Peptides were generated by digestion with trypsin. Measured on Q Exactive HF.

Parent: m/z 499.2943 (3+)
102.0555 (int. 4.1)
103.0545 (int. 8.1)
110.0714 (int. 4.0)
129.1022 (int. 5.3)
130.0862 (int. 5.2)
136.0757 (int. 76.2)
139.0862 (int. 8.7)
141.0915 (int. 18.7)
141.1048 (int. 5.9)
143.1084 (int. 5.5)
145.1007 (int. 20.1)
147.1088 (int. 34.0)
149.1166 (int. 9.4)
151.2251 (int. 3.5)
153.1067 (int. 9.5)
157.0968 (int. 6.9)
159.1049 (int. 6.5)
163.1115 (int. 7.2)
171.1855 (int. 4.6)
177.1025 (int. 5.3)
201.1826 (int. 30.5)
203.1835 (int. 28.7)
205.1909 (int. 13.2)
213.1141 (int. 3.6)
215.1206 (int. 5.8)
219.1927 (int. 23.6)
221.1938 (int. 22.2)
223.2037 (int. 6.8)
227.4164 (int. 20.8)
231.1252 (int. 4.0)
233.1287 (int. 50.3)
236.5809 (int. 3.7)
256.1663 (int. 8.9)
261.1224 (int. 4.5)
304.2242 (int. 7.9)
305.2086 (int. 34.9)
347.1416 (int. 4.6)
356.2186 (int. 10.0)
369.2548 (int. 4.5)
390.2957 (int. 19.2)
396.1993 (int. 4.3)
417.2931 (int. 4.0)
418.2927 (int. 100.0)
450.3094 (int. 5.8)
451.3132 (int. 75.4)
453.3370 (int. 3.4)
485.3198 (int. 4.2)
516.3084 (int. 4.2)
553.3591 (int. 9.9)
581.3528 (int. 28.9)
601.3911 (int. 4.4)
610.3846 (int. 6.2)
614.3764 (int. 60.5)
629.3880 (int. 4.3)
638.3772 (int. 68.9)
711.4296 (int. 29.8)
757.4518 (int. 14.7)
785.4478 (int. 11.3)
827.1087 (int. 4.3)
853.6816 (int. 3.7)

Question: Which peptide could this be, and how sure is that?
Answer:
  (+304.21)-LYGFPYK(+304.21) (98%)

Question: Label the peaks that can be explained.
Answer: Imm-Y (136.0757), PY-28 internal (233.1287), PY internal (261.1224), cleaved tag (305.2086), y3^2+ (356.2186), a1 (390.2957), b1 (418.2927), y1 (451.3132), a2 (553.3591), b2 (581.3528), a3 (610.3846), y2 (614.3764), b3 (638.3772), y3 (711.4296), a4 (757.4518), b4 (785.4478)

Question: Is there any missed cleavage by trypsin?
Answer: Missed sites: 0.

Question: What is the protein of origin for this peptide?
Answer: Dynein light intermediate chain (A0A8C2Y1X9), residues 368 to 374; it is shared, with other genes numbering 3.

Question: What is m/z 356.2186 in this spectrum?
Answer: m/z 356.2186 is labelled y3^2+, which refers to the last 3 residues (PYK), charge 2+.